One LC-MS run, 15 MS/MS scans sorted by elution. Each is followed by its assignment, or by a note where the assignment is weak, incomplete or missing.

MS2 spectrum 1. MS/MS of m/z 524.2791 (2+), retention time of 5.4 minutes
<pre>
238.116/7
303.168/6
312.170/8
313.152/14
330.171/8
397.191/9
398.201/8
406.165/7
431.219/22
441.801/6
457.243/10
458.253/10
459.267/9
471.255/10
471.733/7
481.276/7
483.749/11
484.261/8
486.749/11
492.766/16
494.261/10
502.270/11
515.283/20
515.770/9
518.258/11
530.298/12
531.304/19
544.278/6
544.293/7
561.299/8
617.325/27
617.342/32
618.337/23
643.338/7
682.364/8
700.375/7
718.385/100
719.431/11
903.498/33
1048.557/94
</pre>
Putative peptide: SGK(+57.02)TSAGNLR
Match confidence: 0.55
Competing matches: (+57.02)-SGKTSAGNLR 0.20
Localization is not certain.
Matched peaks (best match): [(459.267, "y4"), (530.298, "y5"), (617.342, "y6"), (718.385, "y7"), (903.498, "y8"), (330.171, "b3"), (431.219, "b4"), (518.258, "b5"), (700.375, "y7-H2O"), (312.170, "b3-H2O"), (313.152, "b3-NH3"), (515.283, "precursor-H2O²⁺"), (515.770, "precursor-NH3²⁺")]

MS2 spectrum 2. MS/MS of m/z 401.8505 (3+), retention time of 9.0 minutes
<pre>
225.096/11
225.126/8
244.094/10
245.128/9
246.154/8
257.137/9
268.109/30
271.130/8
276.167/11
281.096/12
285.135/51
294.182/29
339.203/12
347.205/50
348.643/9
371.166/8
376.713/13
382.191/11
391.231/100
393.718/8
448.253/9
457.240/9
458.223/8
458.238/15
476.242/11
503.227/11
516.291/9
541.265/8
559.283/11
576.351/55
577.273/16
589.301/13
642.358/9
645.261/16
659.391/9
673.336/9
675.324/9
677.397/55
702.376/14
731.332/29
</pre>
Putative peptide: FHSTGDT(-18.01)ETAR
Match confidence: 0.65
Competing matches: FHSTGDTE(-18.01)TAR 0.20
Localization is not certain.
Matched peaks (best match): [(246.154, "y2"), (347.205, "y3"), (476.242, "y4"), (559.283, "y5"), (731.332, "y7"), (285.135, "b2"), (645.261, "b6"), (458.238, "y4-H2O"), (541.265, "y5-H2O"), (257.137, "a2")]

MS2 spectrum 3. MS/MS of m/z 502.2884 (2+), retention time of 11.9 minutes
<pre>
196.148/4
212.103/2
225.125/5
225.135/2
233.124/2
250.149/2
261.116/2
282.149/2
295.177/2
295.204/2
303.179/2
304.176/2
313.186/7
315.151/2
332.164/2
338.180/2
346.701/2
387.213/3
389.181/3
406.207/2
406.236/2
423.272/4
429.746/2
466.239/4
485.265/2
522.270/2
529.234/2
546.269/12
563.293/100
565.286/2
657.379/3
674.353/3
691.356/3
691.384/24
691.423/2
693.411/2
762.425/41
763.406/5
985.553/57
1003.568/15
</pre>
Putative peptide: QLAKPYAGR
Match confidence: 0.99
Matched peaks: [(303.179, "y3"), (466.239, "y4"), (563.293, "y5"), (282.149, "y5²⁺"), (691.384, "y6"), (762.425, "y7"), (313.186, "b3"), (546.269, "y5-NH3"), (674.353, "y6-NH3"), (429.746, "y8-NH3²⁺"), (225.125, "b2-NH3"), (295.177, "b3-H2O"), (423.272, "b4-H2O"), (1003.568, "precursor"), (389.181, "PYAG internal")]

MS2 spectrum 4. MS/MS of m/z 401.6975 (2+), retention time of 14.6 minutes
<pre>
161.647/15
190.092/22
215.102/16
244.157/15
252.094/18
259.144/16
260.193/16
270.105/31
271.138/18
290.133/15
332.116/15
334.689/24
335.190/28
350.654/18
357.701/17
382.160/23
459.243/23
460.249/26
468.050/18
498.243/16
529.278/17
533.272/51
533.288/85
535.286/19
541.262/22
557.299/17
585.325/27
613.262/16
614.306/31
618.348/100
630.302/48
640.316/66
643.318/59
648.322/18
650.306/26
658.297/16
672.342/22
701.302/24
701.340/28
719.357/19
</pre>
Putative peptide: not identified

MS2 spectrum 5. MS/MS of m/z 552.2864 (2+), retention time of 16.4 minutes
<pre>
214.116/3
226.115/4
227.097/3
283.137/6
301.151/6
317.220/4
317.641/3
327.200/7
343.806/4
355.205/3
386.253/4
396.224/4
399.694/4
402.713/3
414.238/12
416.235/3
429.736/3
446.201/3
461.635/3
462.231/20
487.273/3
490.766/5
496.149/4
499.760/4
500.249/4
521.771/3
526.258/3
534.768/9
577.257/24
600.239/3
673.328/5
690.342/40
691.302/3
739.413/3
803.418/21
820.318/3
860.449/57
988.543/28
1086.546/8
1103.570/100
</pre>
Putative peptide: DKGLIDESAR
Match confidence: 0.99
Matched peaks: [(462.231, "y4"), (577.257, "y5"), (690.342, "y6"), (860.449, "y8"), (988.543, "y9"), (301.151, "b3"), (414.238, "b4"), (283.137, "b3-H2O"), (396.224, "b4-H2O"), (1103.570, "precursor")]

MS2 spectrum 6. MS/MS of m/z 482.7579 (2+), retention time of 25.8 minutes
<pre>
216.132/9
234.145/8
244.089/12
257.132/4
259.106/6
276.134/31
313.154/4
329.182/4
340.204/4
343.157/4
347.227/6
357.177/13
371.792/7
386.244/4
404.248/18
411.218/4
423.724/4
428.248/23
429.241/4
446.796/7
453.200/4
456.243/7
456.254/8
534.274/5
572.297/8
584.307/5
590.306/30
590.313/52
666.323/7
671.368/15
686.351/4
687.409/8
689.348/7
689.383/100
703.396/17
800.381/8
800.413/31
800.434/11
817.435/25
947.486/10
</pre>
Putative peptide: FQVGEGLKS
Match confidence: 0.99
Matched peaks: [(234.145, "y2"), (347.227, "y3"), (404.248, "y4"), (590.313, "y6"), (689.383, "y7"), (817.435, "y8"), (276.134, "b2"), (216.132, "y2-H2O"), (386.244, "y4-H2O"), (572.297, "y6-H2O"), (671.368, "y7-H2O"), (800.413, "y8-NH3"), (259.106, "b2-NH3"), (357.177, "GEGL internal"), (428.248, "EGLK internal")]

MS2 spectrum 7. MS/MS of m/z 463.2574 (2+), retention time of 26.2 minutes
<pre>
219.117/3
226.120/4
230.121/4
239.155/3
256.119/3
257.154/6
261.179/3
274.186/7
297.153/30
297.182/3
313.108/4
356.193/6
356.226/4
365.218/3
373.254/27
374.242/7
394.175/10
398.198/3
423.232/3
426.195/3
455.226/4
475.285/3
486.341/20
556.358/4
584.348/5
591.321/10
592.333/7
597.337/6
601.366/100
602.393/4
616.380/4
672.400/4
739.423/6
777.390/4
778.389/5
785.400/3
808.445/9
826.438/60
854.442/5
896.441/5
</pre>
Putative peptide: VD(-18.01)GADLVVR
Match confidence: 0.90
Matched peaks: [(274.186, "y2"), (373.254, "y3"), (486.341, "y4"), (601.366, "y5"), (672.400, "y6"), (365.218, "y7²⁺"), (826.438, "y8"), (356.226, "y3-NH3"), (226.120, "a3")]

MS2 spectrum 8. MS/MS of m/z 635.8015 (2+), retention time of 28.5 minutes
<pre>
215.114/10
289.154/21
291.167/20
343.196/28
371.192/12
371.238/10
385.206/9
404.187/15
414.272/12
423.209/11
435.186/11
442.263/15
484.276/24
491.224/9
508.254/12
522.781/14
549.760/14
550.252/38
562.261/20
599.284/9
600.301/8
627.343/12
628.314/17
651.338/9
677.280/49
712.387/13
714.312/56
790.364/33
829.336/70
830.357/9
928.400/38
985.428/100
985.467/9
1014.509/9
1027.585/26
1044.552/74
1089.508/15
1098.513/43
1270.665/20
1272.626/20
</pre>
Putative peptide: TALGVDYEMSGK
Match confidence: 0.99
Matched peaks: [(291.167, "y3"), (714.312, "y6"), (829.336, "y7"), (928.400, "y8"), (985.428, "y9"), (1098.513, "y10"), (549.760, "y10²⁺"), (343.196, "b4"), (442.263, "b5"), (414.272, "a5"), (385.206, "LGVD internal"), (435.186, "GVDY internal")]

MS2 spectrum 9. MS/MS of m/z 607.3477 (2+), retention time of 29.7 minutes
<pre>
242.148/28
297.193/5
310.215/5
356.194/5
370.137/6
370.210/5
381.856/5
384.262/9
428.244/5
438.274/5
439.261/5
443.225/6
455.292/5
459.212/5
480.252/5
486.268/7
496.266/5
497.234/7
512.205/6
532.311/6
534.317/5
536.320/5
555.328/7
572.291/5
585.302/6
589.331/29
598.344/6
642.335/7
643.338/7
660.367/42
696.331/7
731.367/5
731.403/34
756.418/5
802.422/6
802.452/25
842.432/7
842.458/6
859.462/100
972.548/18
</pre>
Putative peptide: GALLGAAAGSNLAK
Match confidence: 0.99
Matched peaks: [(532.311, "y5"), (589.331, "y6"), (660.367, "y7"), (731.403, "y8"), (859.462, "y10"), (972.548, "y11"), (242.148, "b3"), (643.338, "y7-NH3"), (842.432, "y10-NH3"), (534.317, "y12-H2O²⁺"), (536.320, "b7-H2O"), (598.344, "precursor-H2O²⁺")]

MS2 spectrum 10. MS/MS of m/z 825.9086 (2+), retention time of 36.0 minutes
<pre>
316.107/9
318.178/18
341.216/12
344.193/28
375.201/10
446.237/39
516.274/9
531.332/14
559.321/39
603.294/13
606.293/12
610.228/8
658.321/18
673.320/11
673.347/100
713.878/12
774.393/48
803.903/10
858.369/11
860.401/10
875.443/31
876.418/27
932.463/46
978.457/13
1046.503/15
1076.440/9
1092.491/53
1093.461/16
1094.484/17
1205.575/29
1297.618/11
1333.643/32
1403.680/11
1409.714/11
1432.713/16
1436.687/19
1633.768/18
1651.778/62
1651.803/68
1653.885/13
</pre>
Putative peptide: AFVQLC(+57.02)GTTPC(+57.02)QLR
Match confidence: 0.99
Matched peaks: [(673.347, "y5"), (774.393, "y6"), (875.443, "y7"), (932.463, "y8"), (1092.491, "y9"), (1205.575, "y10"), (603.294, "y10²⁺"), (1333.643, "y11"), (1432.713, "y12"), (318.178, "b3"), (446.237, "b4"), (559.321, "b5"), (978.457, "b9"), (658.321, "y11-H2O²⁺"), (860.401, "b8-NH3"), (531.332, "a5"), (341.216, "VQL internal"), (375.201, "FVQ internal")]

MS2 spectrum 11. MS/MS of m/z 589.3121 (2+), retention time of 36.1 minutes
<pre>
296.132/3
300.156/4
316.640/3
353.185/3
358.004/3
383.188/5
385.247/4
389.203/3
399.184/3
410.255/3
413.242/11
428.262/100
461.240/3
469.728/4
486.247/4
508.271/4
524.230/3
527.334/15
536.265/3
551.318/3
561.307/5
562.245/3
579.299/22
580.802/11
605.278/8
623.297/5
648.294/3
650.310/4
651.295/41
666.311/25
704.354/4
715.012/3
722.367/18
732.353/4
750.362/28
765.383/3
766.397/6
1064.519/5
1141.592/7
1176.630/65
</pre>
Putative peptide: LGEIVDVPVGR and an aluminium ion in place of three protons (+23.958 Da), position not fixed by the fragments
Match confidence: 0.90
Matched peaks: [(428.262, "y4"), (527.334, "y5"), (666.311, "y6"), (765.383, "y7"), (383.188, "y7²⁺"), (1064.519, "y10"), (300.156, "b3"), (413.242, "b4"), (651.295, "b6"), (750.362, "b7"), (648.294, "y6-H2O"), (732.353, "b7-H2O"), (385.247, "a4"), (623.297, "a6"), (722.367, "a7"), (580.802, "precursor-NH3²⁺")]

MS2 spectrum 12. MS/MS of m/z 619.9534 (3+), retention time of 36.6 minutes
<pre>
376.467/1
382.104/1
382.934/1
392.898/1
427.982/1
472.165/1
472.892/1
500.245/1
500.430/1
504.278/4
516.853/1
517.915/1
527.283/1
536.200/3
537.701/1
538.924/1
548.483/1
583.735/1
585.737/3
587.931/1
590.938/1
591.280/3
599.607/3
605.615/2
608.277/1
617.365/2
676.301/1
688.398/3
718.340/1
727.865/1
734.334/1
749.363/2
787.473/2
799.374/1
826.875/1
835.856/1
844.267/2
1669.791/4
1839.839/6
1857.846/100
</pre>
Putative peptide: STGDTGSAEVQVAILSER and a calcium ion in place of two protons (+37.947 Da), position not fixed by the fragments
Match confidence: 0.40
Matched peaks: [(504.278, "y4"), (617.365, "y5"), (688.398, "y6"), (787.473, "y7"), (749.363, "y14²⁺"), (1669.791, "y16"), (844.267, "b9"), (826.875, "y16-NH3²⁺")]

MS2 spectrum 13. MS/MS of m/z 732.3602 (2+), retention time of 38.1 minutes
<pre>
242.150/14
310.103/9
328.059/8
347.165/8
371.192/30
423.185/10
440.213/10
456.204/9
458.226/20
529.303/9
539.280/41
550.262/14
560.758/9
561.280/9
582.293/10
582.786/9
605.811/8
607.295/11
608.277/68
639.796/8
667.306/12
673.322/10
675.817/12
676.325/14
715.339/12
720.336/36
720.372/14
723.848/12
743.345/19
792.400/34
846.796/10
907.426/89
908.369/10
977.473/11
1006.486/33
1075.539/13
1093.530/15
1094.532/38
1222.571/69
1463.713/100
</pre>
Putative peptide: LQESVDALFDNGR
Match confidence: 0.99
Matched peaks: [(608.277, "y5"), (792.400, "y7"), (907.426, "y8"), (1006.486, "y9"), (1093.530, "y10"), (1222.571, "y11"), (675.817, "y12²⁺"), (242.150, "b2"), (371.192, "b3"), (458.226, "b4"), (667.306, "y12-NH3²⁺"), (440.213, "b4-H2O"), (539.280, "b5-H2O"), (723.848, "precursor-NH3²⁺"), (1463.713, "precursor")]

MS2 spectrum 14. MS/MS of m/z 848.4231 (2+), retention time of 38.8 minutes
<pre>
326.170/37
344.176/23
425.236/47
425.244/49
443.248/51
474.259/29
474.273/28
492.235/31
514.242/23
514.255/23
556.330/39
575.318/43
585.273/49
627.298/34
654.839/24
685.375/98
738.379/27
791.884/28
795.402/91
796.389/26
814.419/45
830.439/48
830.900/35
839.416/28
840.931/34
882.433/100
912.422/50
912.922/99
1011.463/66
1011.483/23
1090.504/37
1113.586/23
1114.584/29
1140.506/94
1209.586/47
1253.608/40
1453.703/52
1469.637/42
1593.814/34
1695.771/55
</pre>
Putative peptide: LETVLEESGYTDALR
Match confidence: 0.99
Matched peaks: [(474.273, "y4"), (575.318, "y5"), (738.379, "y6"), (795.402, "y7"), (882.433, "y8"), (1011.483, "y9"), (1140.506, "y10"), (1253.608, "y11"), (627.298, "y11²⁺"), (1453.703, "y13"), (791.884, "y14²⁺"), (344.176, "b3"), (443.248, "b4"), (556.330, "b5"), (685.375, "b6"), (814.419, "b7"), (326.170, "b3-H2O"), (425.236, "b4-H2O"), (839.416, "precursor-H2O²⁺")]

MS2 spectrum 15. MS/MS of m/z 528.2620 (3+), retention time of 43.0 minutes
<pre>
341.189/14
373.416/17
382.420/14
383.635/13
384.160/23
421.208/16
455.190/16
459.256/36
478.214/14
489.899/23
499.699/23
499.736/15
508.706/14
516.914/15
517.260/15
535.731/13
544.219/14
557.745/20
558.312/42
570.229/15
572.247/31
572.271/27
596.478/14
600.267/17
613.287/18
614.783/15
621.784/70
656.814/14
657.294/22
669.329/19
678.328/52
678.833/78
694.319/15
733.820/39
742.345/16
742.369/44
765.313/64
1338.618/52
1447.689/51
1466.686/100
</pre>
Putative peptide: VQLVGDDLFVTNPK plus a calcium ion in place of two protons (+37.947 Da), site not determined
Match confidence: 0.40
Matched peaks: [(459.256, "y4"), (572.247, "y10²⁺"), (621.784, "y11²⁺"), (678.328, "y12²⁺"), (742.369, "y13²⁺"), (765.313, "b7"), (341.189, "y3-NH3"), (1338.618, "y12-NH3"), (669.329, "y12-H2O²⁺"), (1466.686, "y13-NH3"), (678.833, "y12²⁺ isotope")]

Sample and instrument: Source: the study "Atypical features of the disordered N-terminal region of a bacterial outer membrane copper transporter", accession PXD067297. organism=Caulobacter vibrioides NA1000. Experimental condition: strain: NA1000; medium: PYE. Protease: trypsin. Run on timsTOF Pro.